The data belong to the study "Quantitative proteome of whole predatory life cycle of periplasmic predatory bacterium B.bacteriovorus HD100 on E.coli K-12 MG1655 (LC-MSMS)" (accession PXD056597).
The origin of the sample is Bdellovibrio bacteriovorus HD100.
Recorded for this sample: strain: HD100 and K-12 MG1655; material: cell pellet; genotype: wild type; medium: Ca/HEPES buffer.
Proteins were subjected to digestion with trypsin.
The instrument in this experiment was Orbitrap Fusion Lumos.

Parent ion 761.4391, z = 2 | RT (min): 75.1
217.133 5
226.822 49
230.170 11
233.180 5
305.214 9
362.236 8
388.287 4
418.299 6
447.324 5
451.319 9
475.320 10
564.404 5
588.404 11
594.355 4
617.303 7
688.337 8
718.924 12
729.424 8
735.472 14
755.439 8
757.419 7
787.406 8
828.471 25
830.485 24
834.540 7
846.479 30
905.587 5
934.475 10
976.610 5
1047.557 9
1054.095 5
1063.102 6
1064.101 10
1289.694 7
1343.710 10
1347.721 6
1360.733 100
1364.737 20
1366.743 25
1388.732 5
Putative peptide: (tmtpro)-GILFVAAAGNER
Confidence: 99%
Lower-ranked matches: nothing close
Modified residues: a TMTpro tag on the N-terminus
Error: +0.1 ppm
Intensity explained: 21%
Bonds covered: 7 of 11
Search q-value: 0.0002
Fragment ions: y(6)+ at 617.303 | y(7)+ at 688.337 | y(8)+ at 787.406 | y(9)+ at 934.475 | y(10)+ at 1047.557 | b(1)+ at 362.236 | b(2)+ at 475.320 | b(3)+ at 588.404 | b(4)+ at 735.472 | b(5)+ at 834.540 | b(7)+ at 976.610 | a(2)+ at 447.324 | cleaved tag at 305.214